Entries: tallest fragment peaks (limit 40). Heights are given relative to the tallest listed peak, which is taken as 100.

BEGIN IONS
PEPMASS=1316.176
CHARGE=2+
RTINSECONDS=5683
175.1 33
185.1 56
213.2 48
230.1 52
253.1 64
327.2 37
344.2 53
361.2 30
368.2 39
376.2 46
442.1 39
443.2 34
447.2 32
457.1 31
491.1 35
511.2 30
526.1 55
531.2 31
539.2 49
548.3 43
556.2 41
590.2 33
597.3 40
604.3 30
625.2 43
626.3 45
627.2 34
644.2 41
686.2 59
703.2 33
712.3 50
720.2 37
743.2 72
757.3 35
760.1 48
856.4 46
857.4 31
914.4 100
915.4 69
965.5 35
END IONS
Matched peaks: y8 at 914.4, b7-17 at 743.2, y8 M+1 at 915.4, b6-17 at 686.2, a2 at 185.1, b5-17 at 539.2, b2 at 213.2, b8-17 at 856.4, y3 at 376.2, y5 at 548.3, b5 at 556.2, b4 at 442.1, b3 at 327.2, y7 at 720.2, b6 at 703.2, y4 at 447.2, b8-17 M+1 at 857.4
Match: VINDNFGIIEGLMTTVH[Carbamidomethyl]ATTATQK 0.35

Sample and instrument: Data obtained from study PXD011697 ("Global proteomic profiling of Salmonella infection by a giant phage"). The biological source of the sample is Salmonella phage SPN3US. enzyme=trypsin. What were the spectra measured on? Orbitrap Fusion Lumos. Fragment masses are of low resolution, good to about 0.5 m/z.